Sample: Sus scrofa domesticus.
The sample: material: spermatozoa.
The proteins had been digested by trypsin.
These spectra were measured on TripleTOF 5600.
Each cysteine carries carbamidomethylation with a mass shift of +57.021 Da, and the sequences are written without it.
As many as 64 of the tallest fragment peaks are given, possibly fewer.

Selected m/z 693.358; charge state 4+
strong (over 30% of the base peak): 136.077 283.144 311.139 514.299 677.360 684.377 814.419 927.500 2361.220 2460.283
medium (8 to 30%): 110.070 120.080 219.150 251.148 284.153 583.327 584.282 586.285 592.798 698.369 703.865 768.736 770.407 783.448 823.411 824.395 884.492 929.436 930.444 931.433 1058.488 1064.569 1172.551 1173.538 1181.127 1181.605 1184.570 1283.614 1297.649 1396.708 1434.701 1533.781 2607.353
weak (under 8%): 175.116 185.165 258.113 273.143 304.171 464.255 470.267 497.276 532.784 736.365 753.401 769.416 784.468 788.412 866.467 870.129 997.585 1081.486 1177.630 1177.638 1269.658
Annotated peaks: {"y1 +R": 175.116, "y4 +PIE": 514.299, "y5 +Y": 677.360, "y6 +H": 814.419, "y7 +L": 927.500, "y7++": 464.255, "y8 +H": 1064.569, "y8++": 532.784, "y9 +L": 1177.638, "y18+++": 768.736, "y19 +G": 2361.220, "y20 +V": 2460.283, "y21 +F": 2607.353, "b2 +YF": 311.139, "y4-NH3": 497.276, "b10-H2O": 1184.570, "b10-H2O++": 592.798, "a2": 283.144, "imm. H": 110.070, "imm. F": 120.080, "imm. Y": 136.077}
Top candidate: YFVGEEALHRYEVLHLHYPIER - confident, 99%
PTMs: none
Formula: C130H188N34O34
Calculated monoisotopic mass: 2769.4027 Da
Matched intensity: 57%
Cleavages seen: 11 of 21
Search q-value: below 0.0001
Precursor neutral mass: 2769.403 Da
Residues the ladder does not order: E5-V13, P19-E21